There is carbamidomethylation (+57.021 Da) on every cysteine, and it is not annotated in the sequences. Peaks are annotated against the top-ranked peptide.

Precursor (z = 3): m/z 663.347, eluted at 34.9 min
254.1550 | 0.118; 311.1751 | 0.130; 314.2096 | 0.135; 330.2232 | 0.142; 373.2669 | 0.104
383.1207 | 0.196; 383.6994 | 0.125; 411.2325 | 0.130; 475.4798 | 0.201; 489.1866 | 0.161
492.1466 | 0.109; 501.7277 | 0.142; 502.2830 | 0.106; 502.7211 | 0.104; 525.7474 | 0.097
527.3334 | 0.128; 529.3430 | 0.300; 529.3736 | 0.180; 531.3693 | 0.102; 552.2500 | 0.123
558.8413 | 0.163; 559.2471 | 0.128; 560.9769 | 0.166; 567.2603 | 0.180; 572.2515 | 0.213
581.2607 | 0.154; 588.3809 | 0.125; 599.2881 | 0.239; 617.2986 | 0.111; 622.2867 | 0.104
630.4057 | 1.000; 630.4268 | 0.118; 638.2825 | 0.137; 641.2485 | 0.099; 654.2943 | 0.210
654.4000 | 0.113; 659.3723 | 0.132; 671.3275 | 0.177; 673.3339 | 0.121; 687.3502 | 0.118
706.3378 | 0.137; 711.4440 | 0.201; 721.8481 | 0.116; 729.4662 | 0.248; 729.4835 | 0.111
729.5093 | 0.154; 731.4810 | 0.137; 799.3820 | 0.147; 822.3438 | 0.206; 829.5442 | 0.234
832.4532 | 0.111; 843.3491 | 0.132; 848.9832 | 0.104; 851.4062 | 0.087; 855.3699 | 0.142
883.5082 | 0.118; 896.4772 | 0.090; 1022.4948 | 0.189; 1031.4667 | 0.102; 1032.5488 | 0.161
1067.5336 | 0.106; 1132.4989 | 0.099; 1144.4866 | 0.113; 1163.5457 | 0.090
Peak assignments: 630.41: y6; 529.34: y5; 729.47: y7; 654.29: b6-NH3; 711.44: y7-H2O; 671.33: b6; 799.38: b16-H2O^2; 855.37: b8-H2O
Interpretation: CIKGPDDSEGTVVTGVVVR, probability 60%
Observed mass: 1987.019 Da

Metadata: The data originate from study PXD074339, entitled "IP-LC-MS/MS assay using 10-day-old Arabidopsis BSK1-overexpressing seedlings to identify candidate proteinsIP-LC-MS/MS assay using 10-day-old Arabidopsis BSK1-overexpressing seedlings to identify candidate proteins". The sample was prepared from Arabidopsis thaliana. Sample conditions: material: seedlings; time: 10 days; extract: anti-GFP immunoprecipitation. Proteolysis was carried out with trypsin. Spectra were recorded on timsTOF Pro using CID fragmentation.